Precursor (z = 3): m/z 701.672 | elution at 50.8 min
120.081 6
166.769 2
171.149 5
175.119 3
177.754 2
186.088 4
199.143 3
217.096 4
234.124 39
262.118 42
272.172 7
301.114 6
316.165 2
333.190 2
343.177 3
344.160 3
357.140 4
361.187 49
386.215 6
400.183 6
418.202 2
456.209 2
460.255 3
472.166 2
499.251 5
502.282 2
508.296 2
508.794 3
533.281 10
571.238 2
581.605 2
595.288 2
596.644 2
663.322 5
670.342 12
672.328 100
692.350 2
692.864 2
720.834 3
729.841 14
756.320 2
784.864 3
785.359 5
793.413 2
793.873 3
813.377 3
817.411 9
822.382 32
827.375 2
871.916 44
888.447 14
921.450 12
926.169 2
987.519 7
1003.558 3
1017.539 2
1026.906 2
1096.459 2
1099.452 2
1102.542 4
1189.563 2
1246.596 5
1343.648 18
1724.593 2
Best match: NFVVGQDPGSDVAFHFNPR, high, 99%
Chemical formula: C95H135N27O28 | Calculated mass: 2101.9970 Da | Explained intensity: 90% | Bonds covered: 17 of 18 | Protein: Galectin-4 (LGALS4, P56470) | Neutral mass: 2101.994 Da
Peak annotations:
- y(1), 175.119
- y(2), 272.172
- y(3), 386.215
- y(4), 533.281
- y(5), 670.342
- y(6), 817.411
- y(7), 888.447
- y(8), 987.519
- y(9), 1102.542
- y(10)^2+, 595.288
- y(11), 1246.596
- y(12), 1343.648
- y(12)^2+, 672.328
- y(13)^2+, 729.841
- y(14)^2+, 793.873
- y(15)^2+, 822.382
- y(16)^2+, 871.916
- y(17)^2+, 921.450
- b(2), 262.118
- b(3), 361.187
- b(4), 460.255
- y(12)-H2O^2+, 663.322
- y(13)-H2O^2+, 720.834
- y(14)-H2O^2+, 784.864
- y(14)-NH3^2+, 785.359
- y(15)-H2O^2+, 813.377
- b(3)-H2O, 343.177
- b(3)-NH3, 344.160
- a(2), 234.124
- a(3), 333.190
- VV-CO internal, 171.149
- GQ internal, 186.088
- VV internal, 199.143
- GQD internal, 301.114
- DPGS internal, 357.140
- VGQD internal, 400.183
- PGSDV internal, 456.209
- imm(F), 120.081

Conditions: Sample organism: Homo sapiens. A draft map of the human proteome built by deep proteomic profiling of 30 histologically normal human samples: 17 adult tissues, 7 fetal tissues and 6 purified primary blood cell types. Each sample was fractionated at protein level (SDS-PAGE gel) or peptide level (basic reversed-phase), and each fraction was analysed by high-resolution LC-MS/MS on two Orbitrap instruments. Sample conditions: clinical group: histologically normal; time: adult; material: liver; extract: basic reversed-phase peptide fractionation; method: basic reversed-phase fractionation, LTQ Orbitrap Velos; fraction: 21. MS2 fragmentation method: HCD.